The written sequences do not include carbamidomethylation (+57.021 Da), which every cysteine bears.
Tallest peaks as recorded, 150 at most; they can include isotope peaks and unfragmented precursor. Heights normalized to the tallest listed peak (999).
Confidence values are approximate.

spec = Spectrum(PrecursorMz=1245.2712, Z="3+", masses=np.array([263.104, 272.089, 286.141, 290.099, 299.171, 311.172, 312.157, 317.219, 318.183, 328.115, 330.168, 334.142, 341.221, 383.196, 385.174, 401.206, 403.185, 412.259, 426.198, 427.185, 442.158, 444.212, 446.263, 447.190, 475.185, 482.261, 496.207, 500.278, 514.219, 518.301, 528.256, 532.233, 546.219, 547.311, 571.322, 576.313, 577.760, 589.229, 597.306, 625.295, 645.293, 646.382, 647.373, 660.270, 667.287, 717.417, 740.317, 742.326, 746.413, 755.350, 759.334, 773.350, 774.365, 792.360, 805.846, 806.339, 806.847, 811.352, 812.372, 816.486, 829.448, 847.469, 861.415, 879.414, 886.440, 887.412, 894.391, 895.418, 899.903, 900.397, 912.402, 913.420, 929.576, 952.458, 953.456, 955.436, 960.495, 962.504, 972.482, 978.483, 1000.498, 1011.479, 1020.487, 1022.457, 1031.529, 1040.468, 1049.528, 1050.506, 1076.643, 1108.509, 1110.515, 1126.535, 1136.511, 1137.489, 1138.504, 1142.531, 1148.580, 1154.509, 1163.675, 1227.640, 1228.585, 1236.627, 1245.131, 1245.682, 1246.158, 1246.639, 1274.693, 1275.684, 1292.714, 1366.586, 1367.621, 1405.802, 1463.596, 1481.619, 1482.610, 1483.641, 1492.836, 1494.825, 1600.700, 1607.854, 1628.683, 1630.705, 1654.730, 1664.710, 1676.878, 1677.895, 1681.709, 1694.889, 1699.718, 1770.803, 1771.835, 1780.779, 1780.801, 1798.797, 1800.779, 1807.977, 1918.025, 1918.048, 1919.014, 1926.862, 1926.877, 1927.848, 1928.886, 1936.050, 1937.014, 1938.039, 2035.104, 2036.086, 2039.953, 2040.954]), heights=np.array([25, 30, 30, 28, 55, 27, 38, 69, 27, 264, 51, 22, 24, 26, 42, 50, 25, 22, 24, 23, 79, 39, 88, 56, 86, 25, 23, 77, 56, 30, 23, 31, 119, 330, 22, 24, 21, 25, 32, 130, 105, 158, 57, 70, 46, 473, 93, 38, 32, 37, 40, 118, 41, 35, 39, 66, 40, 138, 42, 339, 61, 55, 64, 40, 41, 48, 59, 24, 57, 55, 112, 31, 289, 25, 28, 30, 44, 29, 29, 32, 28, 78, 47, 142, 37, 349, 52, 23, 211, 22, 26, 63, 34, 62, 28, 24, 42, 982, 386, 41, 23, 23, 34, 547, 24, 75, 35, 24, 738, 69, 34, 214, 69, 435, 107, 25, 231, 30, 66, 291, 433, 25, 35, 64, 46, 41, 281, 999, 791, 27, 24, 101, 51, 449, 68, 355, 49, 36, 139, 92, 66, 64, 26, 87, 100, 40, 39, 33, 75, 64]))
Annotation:
mz,ion
317.219,y3 +VAK
446.263,y4 +E
547.311,y5 +T
646.382,y6 +V
717.417,y7 +A
816.486,y8 +V
929.576,y9 +I
1076.643,y10 +F
1163.675,y11 +S
1292.714,y12 +E
1405.802,y13 +I
1492.836,y14 +S
1607.854,y15 +D
1694.889,y16 +S
1807.977,y17 +I
1936.050,y18 +Q
2035.104,y19 +V
625.295,b6
740.317,b7 +D
811.352,b8 +A
912.402,b9 +T
1040.468,b10 +Q
1154.509,b11 +N
577.760,b11(2+)
1366.586,b13 +PD
1481.619,b14 +D
1628.683,b15 +F
1699.718,b16 +A
1798.797,b17 +V
899.903,b17(2+)
1926.862,b18 +Q
2039.953,b19 +I
1020.487,b19(2+)
1274.693,y12-H2O
1676.878,y16-H2O
1918.025,y18-H2O
1919.014,y18-NH3
894.391,b9-H2O
1022.457,b10-H2O
1136.511,b11-H2O
1137.489,b11-NH3
1463.596,b14-H2O
805.846,b15-H2O(2+)
806.339,b15-NH3(2+)
1681.709,b16-H2O
1780.779,b17-H2O
1011.479,b19-H2O(2+)
597.306,a6
1600.700,a15
1770.803,a17
263.104,internal-DF
272.089,internal-SDS-H2O
290.099,internal-SDS
299.171,internal-AVQ
312.157,internal-SIE-H2O
318.183,internal-FAV
328.115,internal-PDD
330.168,internal-SIE
334.142,internal-DFA
341.221,internal-VQI
401.206,internal-DATL
403.185,internal-ISDS
412.259,internal-AVQI
442.158,internal-NPDD
444.212,internal-QISD
475.185,internal-PDDF
546.219,internal-PDDFA
645.293,internal-PDDFAV
806.847,b15-NH3(2+) M+1
1482.610,b14 M+1
1677.895,y16-H2O M+1
2040.954,b19 M+1
First choice: SDATLHDATQNPDDFAVQISDSIESFIVAVTEVAK (prob. 99%)
Modified residues: none
Formula: C162H253N41O60
Calculated mass: 3732.8006 Da
Error: -2.4 ppm
Matched intensity: 77%
Cleavages seen: 26 of 34
Protein match: DUF5063 domain-containing protein (SRIMR7_18115, A0ABY3Z1S4)
Protein positions: 2-36
Taxon: Streptomyces rimosus

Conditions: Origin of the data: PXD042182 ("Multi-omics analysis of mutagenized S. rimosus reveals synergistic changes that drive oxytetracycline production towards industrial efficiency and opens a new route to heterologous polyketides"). Source organism: Streptomyces rimosus subsp. rimosus. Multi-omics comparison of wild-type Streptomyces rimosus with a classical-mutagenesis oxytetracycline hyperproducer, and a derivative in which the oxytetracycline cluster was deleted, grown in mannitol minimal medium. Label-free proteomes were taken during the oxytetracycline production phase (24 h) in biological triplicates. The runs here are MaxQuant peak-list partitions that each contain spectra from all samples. The digestion used trypsin. The spectra were recorded on Q Exactive HF. Fragment peaks have been charge-reduced to 1+ wherever their charge could be determined.